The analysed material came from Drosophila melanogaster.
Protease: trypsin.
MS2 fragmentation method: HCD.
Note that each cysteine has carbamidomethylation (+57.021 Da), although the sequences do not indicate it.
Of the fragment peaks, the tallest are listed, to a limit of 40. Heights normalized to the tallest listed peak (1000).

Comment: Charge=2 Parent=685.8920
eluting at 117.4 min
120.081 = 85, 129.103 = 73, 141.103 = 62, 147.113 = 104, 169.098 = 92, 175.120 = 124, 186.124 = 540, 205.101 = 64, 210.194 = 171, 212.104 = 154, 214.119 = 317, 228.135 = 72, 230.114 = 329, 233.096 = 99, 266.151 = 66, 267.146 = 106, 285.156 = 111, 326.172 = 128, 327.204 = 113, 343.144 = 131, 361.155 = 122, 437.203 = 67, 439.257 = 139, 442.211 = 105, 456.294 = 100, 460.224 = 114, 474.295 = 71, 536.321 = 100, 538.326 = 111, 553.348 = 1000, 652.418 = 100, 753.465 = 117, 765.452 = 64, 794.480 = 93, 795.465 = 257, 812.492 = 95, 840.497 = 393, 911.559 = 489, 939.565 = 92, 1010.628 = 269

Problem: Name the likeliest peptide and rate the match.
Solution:
* GATMVVQPLDLVK (confidence 0.99)

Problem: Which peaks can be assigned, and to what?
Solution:
  911.56 y8
  230.11 b3
  1010.63 y9
  795.47 y7-NH3
  212.10 b3-H2O
  439.26 internal-PLDL
  343.14 b4-H2O
  326.17 internal-PLD
  361.16 b4
  460.22 b5
  327.20 internal-VVQ
  538.33 internal-PLDLV
  442.21 b5-H2O
  147.11 y1
  812.49 y7
  794.48 y7-H2O
  129.10 y1-H2O
  474.30 y4

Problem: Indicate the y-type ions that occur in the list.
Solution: y1, y4, y7, y8 and y9.

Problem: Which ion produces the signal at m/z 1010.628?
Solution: The peak at m/z 1010.628 is the ion y9, which here means the last 9 residues (VVQPLDLVK), charge 1+.

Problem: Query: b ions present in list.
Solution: b3, b4 and b5.